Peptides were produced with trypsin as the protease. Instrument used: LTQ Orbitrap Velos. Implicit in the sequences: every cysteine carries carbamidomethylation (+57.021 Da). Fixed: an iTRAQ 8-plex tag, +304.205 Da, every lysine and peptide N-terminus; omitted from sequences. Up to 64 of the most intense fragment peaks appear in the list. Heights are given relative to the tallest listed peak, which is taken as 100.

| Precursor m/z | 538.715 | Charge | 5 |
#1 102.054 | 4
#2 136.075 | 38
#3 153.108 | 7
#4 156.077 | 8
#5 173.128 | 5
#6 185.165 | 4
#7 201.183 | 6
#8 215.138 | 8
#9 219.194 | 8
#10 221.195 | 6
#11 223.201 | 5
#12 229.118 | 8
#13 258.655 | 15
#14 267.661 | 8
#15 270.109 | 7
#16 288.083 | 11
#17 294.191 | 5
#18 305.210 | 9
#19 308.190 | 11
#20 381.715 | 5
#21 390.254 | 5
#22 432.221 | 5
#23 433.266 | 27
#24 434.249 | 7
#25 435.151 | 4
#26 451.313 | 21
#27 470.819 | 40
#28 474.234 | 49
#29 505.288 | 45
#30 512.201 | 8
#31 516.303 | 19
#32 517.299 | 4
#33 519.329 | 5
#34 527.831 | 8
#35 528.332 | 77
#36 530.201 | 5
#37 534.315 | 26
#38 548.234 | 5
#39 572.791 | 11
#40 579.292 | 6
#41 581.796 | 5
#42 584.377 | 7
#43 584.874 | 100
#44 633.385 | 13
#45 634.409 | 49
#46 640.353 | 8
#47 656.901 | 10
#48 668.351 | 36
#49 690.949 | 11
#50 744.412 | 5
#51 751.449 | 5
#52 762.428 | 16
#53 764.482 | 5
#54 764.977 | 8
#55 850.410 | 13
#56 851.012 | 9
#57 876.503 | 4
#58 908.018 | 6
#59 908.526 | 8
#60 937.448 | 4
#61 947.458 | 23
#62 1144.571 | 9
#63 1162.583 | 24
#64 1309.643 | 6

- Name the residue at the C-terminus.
  Lysine, i.e. K.

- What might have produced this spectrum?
  #1 QTVEIDGDFLVLDGKK (0.99)

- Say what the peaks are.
  102.054 Imm-E | 229.118 VE internal | 305.210 tag ion | 390.254 y5 3+ | 433.266 b1 | 451.313 y1 | 470.819 y3 2+ | 516.303 b2-H2O | 519.329 y4-H2O 2+ | 528.332 y4 2+ | 534.315 b2 | 584.874 y5 2+ | 633.385 b3 | 634.409 y6 2+ | 690.949 y7 2+ | 744.412 b4-H2O | 762.428 b4 | 764.482 y8 2+ | 764.977 y8 2+ iso1 | 908.018 y11 2+ | 908.526 y11 2+ iso1 | 1144.571 b8-H2O | 1162.583 b8 | 1309.643 b9

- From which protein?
  Glyceraldehyde-3-phosphate dehydrogenase (GapC1, Q9M7R4), residues 96 to 111.

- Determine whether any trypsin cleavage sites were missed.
  1 missed, following K15.

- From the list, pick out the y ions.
  y1, y3, y4, y5, y6, y7, y8 and y11.